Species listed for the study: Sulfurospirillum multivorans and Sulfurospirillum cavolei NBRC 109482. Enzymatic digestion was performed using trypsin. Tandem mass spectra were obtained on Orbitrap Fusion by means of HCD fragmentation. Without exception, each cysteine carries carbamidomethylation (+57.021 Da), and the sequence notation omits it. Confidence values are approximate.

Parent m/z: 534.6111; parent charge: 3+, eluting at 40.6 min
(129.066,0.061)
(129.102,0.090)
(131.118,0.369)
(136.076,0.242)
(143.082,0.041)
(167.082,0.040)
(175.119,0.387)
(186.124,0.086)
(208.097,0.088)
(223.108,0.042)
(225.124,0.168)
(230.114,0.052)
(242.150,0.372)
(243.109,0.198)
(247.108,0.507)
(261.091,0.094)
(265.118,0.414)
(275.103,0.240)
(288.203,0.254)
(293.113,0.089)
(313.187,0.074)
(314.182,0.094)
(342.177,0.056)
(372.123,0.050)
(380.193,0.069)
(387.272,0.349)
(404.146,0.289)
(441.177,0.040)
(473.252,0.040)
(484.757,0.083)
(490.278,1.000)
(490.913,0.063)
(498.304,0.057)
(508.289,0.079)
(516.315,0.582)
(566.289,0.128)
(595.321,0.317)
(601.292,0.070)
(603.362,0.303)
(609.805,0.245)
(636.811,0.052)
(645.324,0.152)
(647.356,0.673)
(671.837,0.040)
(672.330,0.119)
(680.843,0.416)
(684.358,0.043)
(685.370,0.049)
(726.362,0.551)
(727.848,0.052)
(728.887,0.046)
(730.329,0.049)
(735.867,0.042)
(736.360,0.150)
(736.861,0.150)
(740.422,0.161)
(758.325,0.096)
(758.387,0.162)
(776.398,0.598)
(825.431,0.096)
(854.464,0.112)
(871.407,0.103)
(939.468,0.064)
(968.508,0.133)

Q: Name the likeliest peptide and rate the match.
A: LQAASYNNHLPAFR
Probability: 99%

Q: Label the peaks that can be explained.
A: Y immonium at 136.076, y1 at 175.119, b2-NH3 at 225.124, AAS internal at 230.114, b2 at 242.150, b3 at 313.187, y4-NH3 at 473.252, y8 2+ at 484.757, y4 at 490.278, y9 2+ at 566.289, y10-NH3 2+ at 601.292, y5 at 603.362, y10 2+ at 609.805, y11-NH3 2+ at 636.811, y11 2+ at 645.324, y12-H2O 2+ at 671.837, y12-NH3 2+ at 672.330, y12 2+ at 680.843, y13-H2O 2+ at 735.867, y13-NH3 2+ at 736.360, y13-NH3 2+ iso1 at 736.861, y6 at 740.422, y7 at 854.464, y8 at 968.508

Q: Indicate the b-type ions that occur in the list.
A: b2 and b3.

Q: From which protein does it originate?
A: Ferritin-like protein (SMUL_2752, A0AA86AQR4, Sulfurospirillum multivorans), residues 121 to 134.

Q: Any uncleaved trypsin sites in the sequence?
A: The peptide contains none.